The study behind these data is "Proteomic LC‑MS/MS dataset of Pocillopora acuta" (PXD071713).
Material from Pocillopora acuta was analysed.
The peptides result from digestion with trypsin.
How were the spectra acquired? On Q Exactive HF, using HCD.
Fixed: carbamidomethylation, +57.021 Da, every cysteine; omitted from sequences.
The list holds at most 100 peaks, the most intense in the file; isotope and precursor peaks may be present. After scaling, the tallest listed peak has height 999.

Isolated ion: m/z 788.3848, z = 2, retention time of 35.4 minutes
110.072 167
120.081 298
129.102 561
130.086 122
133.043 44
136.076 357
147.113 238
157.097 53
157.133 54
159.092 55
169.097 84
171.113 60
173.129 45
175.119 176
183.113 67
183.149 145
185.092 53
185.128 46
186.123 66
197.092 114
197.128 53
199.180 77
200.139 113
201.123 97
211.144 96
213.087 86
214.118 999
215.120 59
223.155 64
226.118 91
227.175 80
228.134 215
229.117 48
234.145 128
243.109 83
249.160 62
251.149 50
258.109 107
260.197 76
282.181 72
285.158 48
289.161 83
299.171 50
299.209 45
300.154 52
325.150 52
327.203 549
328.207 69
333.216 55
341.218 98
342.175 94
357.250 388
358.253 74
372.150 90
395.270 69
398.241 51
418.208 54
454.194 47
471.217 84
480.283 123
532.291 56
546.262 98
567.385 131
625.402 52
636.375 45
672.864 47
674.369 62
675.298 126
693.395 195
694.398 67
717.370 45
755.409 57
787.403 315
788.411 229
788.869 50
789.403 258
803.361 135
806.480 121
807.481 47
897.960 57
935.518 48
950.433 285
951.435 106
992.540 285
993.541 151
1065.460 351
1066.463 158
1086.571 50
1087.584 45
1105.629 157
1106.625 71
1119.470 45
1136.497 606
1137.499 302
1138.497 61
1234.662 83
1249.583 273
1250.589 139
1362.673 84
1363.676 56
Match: VNLLADFQEQENR 70%; else VNILADFQEQENR 20%
Observed mass: 1574.755 Da
What each peak is (best match): imm. F (120.08) | y1 (175.12) | a2 (186.12) | b2-NH3 (197.09) | b2 (214.12) | b2 13C (215.12) | y2 (289.16) | a3 (299.21) | internal-LAD (300.15) | b3 (327.20) | b3 13C (328.21) | internal-NLL (341.22) | internal-QEN (372.15) | y3 (418.21) | y4 (546.26) | b7-H2O (755.41) | y6 (803.36) | y7 (950.43) | y7 13C (951.44) | y8 (1065.46) | y8 13C (1066.46) | y9-NH3 (1119.47) | y9 (1136.50) | y9 13C (1137.50) | y9 13C2 (1138.50) | y10 (1249.58) | y10 13C (1250.59) | y11 (1362.67) | y11 13C (1363.68)